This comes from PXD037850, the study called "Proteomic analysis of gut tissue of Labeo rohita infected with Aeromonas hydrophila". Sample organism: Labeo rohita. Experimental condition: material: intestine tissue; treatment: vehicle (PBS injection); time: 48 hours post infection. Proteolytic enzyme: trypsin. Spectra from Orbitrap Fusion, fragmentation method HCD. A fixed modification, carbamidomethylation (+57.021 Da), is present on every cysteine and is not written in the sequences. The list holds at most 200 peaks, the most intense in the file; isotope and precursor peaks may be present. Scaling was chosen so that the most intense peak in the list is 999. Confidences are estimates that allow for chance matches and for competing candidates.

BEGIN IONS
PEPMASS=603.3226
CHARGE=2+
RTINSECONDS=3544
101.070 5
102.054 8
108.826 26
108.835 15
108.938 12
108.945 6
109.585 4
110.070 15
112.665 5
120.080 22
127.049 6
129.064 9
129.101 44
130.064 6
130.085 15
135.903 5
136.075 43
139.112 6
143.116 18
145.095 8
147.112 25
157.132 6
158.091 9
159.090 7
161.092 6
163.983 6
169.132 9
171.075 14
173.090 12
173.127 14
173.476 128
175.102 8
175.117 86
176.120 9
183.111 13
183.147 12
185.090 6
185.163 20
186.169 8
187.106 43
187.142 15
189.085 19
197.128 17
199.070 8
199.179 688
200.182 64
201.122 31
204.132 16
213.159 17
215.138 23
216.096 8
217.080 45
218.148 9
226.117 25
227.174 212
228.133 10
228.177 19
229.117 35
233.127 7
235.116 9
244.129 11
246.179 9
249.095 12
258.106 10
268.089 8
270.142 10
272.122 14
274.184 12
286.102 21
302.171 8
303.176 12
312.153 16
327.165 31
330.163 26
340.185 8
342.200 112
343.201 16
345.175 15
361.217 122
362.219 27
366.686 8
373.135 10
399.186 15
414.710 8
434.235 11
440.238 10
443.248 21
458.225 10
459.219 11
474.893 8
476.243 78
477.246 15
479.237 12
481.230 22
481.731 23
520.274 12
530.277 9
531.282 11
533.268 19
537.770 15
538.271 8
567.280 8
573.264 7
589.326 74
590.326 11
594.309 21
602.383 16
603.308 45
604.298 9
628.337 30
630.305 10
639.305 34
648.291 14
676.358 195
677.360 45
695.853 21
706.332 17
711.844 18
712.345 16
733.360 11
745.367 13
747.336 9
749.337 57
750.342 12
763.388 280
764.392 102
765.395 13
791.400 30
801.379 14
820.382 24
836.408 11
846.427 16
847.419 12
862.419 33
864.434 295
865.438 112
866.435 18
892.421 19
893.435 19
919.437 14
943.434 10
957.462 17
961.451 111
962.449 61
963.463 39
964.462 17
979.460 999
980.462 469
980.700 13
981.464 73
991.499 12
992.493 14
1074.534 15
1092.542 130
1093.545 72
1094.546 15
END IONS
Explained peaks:
y1-NH3: 158.091
internal TS-CO: 161.092
internal TS-H2O: 171.075
internal SL-CO: 173.127
y1: 175.117
y1 13C: 176.120
internal SL-H2O: 183.111
internal SV: 187.106
internal TS: 189.085
internal DT-H2O: 199.070
a2: 199.179
a2 13C: 200.182
internal SL: 201.122
internal DT: 217.080
b2: 227.174
b2 13C: 228.177
internal LD: 229.117
y2: 274.184
internal LDT-H2O: 312.153
internal LDT: 330.163
b3: 342.200
b3 13C: 343.201
y3: 361.217
y3 13C: 362.219
b4: 443.248
y4-NH3: 459.219
y4: 476.243
y4 13C: 477.246
y9-H2O^2: 481.230
y9-H2O^2 13C: 481.731
b5: 530.277
y10-H2O^2: 537.770
y10-H2O^2 13C: 538.271
y5: 589.326
y5 13C: 590.326
prec-H2O^2: 594.309
y6: 676.358
y6 13C: 677.360
y7: 763.388
y7 13C: 764.392
y7 13C2: 765.395
y8-H2O: 846.427
y8: 864.434
y8 13C: 865.438
y8 13C2: 866.435
y9-H2O: 961.451
y9-H2O 13C: 962.449
y9: 979.460
y9 13C: 980.462
y9 13C2: 981.464
y10-H2O: 1074.534
y10: 1092.542
y10 13C: 1093.545
y10 13C2: 1094.546
Peptide call: LLDTSSLDSVR (0.99)
Mods: none
Elemental formula: C50H88N14O20
Calculated mass: 1204.6299 Da
Precursor mass error: +0.6 ppm
Bond coverage: 10 of 10
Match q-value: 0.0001
Protein match: Retinol dehydrogenase 12 (H4Q32_019623, A0ABQ8LMQ9)
Residues: 125-135
Neutral mass: 1204.631 Da